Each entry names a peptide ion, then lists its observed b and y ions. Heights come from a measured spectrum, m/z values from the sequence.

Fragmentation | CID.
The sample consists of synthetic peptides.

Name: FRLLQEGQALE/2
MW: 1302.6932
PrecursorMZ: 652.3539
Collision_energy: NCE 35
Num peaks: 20
261.145 13 y2
304.177 8 b2
332.182 7 y3
417.261 4 b3
422.737 2 b7^2
460.240 4 y4
486.767 8 b8^2
517.262 10 y5
522.285 62 b9^2
530.345 23 b4
578.827 100 b10^2
658.404 17 b5
774.363 14 y7
787.446 21 b6
844.468 7 b7
887.447 4 y8
972.526 26 b8
1000.531 10 y9
1043.563 56 b9
1156.632 11 y10

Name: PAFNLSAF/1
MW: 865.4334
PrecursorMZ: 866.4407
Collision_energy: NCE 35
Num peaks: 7
316.166 10 b3
430.208 43 b4
543.293 100 b5
551.282 7 y5
630.325 53 b6
698.351 10 y6
701.362 100 b7

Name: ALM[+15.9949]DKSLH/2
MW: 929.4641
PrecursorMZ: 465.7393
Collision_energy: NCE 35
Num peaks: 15
156.077 36 y1
185.128 13 b2
269.161 3 y2
332.164 10 b3
356.193 11 y3
373.679 100 y6^2
388.205 1 b7^2
430.221 34 y7^2
447.191 16 b4
484.288 18 y4
575.286 4 b5
599.315 31 y5
662.318 3 b6
746.350 40 y6
775.402 38 b7

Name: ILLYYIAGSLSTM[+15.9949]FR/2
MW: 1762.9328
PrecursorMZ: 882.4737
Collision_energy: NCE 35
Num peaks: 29
322.187 5 y2
340.259 2 b3
469.223 5 y3
493.242 2 y9^2
503.323 6 b4
549.784 4 y10^2
570.270 13 y4
631.316 4 y11^2
657.302 29 y5
666.386 12 b5
712.848 2 y12^2
769.390 19 y13^2
770.387 14 y6
779.470 12 b6
825.932 11 y14^2
850.507 100 b7
857.419 28 y7
907.529 7 b8
914.440 35 y8
985.477 17 y9
994.561 6 b9
1098.561 13 y10
1107.645 6 b10
1194.677 10 b11
1261.625 6 y11
1424.688 5 y12
1442.760 5 b13
1537.772 1 y13
1589.828 6 b14

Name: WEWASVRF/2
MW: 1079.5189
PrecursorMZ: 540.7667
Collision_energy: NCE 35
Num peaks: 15
166.086 4 y1
316.129 49 b2
322.187 9 y2
383.206 2 y6^2
421.256 8 y3
447.727 1 y7^2
458.227 23 b7^2
502.208 18 b3
508.288 27 y4
573.246 10 b4
579.325 30 y5
759.346 3 b6
765.404 100 y6
894.447 4 y7
915.447 5 b7

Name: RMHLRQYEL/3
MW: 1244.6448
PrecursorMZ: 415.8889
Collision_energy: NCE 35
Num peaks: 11
132.102 17 y1
213.108 6 b3^2
269.650 2 b4^2
288.149 4 b2
347.700 13 b5^2
425.208 12 b3
479.759 21 y7^2
493.261 77 b7^2
557.782 100 b8^2
708.367 2 y5
821.452 2 y6

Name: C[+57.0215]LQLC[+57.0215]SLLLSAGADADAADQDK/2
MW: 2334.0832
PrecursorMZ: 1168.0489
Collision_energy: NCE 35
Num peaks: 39
390.198 1 y3
402.181 3 b3
505.225 5 y4
515.265 3 b4
576.262 5 y5
647.299 8 y6
674.305 1 y14^2
675.295 2 b5
762.326 11 y7
787.389 1 y16^2
830.905 6 y17^2
833.364 10 y8
875.411 9 b7
910.920 2 y18^2
948.391 20 y9
967.462 1 y19^2
988.495 21 b8
1019.428 13 y10
1031.491 4 y20^2
1076.449 68 y11
1088.034 3 y21^2
1101.579 40 b9
1147.486 37 y12
1188.612 6 b10
1234.518 100 y13
1259.649 8 b11
1316.670 5 b12
1347.602 44 y14
1387.707 7 b13
1460.686 22 y15
1502.734 4 b14
1573.771 9 y16
1660.802 7 y17
1688.798 3 b16
1759.835 3 b17
1820.833 4 y18
1830.872 4 b18
1933.917 4 y19
1945.899 2 b19

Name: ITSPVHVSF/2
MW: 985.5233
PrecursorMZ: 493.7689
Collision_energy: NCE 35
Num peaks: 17
166.086 7 y1
215.139 31 b2
253.118 7 y2
294.661 1 y5^2
302.171 1 b3
343.187 3 y6^2
352.187 2 y3
386.703 13 y7^2
411.229 9 b8^2
437.227 4 y8^2
588.314 2 y5
635.351 2 b6
685.367 24 y6
734.420 5 b7
772.399 100 y7
821.452 10 b8
873.446 9 y8

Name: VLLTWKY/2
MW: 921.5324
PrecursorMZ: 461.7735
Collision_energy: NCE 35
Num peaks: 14
182.081 11 y1
213.160 42 b2
310.176 2 y2
326.244 11 b3
355.697 6 y5^2
371.237 6 b6^2
412.239 2 y6^2
427.292 7 b4
496.255 11 y3
597.303 33 y4
613.371 6 b5
710.387 100 y5
741.466 15 b6
823.471 4 y6

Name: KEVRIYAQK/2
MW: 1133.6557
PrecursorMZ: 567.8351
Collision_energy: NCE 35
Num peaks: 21
257.161 10 b4^2
258.145 25 b2
275.171 4 y2
346.208 21 y3
357.213 2 b3
389.732 10 y6^2
395.235 4 b6^2
430.753 23 b7^2
439.266 60 y7^2
494.782 90 b8^2
503.788 100 y8^2
509.272 13 y4
513.314 25 b4
622.356 13 y5
626.398 12 b5
778.457 15 y6
789.462 50 b6
860.499 40 b7
877.525 77 y7
988.557 94 b8
1006.568 29 y8

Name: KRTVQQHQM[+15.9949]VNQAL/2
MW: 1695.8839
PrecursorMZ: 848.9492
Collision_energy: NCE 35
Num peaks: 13
613.378 24 b5
626.833 10 b10^2
683.854 24 b11^2
691.344 5 y6
741.437 24 b6
747.883 62 b12^2
783.402 100 b13^2
784.902 24 y13^2
819.403 10 y7
878.495 43 b7
956.462 14 y8
1006.554 29 b8
1252.658 19 b10

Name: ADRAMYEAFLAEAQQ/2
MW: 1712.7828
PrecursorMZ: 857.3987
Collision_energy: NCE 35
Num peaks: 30
275.135 6 y2
343.172 2 b3
346.172 13 y3
414.210 2 b4
475.215 19 y4
528.234 3 b9^2
545.250 15 b5
546.252 38 y5
584.776 8 b10^2
620.295 9 b11^2
659.336 41 y6
684.816 26 b12^2
708.313 21 b6
720.335 14 b13^2
764.367 2 y13^2
784.364 19 b14^2
806.404 30 y7
837.356 24 b7
877.441 12 y8
908.393 49 b8
1006.484 12 y9
1055.462 79 b9
1168.546 100 b10
1169.547 61 y10
1239.583 91 b11
1300.588 2 y11
1368.625 55 b12
1371.625 2 y12
1439.662 40 b13
1567.721 18 b14

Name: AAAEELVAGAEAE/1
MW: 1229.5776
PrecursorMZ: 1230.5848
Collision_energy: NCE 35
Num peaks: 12
547.236 3 y6
585.288 6 b6
646.304 8 y7
684.356 32 b7
755.393 36 b8
759.388 3 y8
812.415 30 b9
883.452 75 b10
1012.495 91 b11
1017.474 2 y10
1083.532 100 b12
1159.548 1 y12

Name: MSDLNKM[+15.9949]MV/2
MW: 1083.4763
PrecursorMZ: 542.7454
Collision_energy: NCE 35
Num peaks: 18
219.080 7 b2
249.127 8 y2
334.107 8 b3
376.196 6 y6^2
396.162 5 y3
418.686 19 b7^2
433.709 2 y7^2
447.191 5 b4
484.206 100 b8^2
524.257 23 y4
561.234 5 b5
638.300 17 y5
689.329 7 b6
751.384 6 y6
836.364 26 b7
866.411 13 y7
953.443 6 y8
967.405 12 b8